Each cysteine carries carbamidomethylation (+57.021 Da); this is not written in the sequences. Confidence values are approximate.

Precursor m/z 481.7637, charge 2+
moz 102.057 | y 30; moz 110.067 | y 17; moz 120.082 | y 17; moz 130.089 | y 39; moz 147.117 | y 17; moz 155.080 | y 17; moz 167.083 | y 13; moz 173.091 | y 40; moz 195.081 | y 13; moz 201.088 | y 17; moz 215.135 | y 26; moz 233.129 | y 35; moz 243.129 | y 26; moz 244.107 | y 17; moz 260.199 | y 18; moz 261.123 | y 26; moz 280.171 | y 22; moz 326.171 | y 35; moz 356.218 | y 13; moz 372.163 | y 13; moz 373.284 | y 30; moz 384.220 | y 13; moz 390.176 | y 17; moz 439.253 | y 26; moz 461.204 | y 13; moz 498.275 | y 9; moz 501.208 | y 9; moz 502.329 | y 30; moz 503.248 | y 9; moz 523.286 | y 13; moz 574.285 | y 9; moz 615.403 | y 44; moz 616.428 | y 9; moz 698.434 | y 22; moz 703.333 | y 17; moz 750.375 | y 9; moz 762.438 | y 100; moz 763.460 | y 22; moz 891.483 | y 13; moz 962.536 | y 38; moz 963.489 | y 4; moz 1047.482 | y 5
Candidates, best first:
  AEM(+15.99)LEILK - near certain, 99%
Elemental formula: C42H75N9O14S
Precursor mass error: -2.7 ppm
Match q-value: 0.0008
Measured neutral mass: 961.513 Da
Annotated peaks:
a2 173.09
b2 201.09
y2 260.20
internal-LEI 356.22
y3 373.28
b4 461.20
y4 502.33
y5 615.40
b6 703.33
y6 762.44
y7 891.48

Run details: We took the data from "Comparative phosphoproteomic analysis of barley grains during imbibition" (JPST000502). Sample conditions: organism: Hordeum vulgare; strain: Golden Promise; material: embryo; extract: phosphopeptide enrichment (HAMMOC, titania). Digested with trypsin. These spectra were measured on TripleTOF 5600.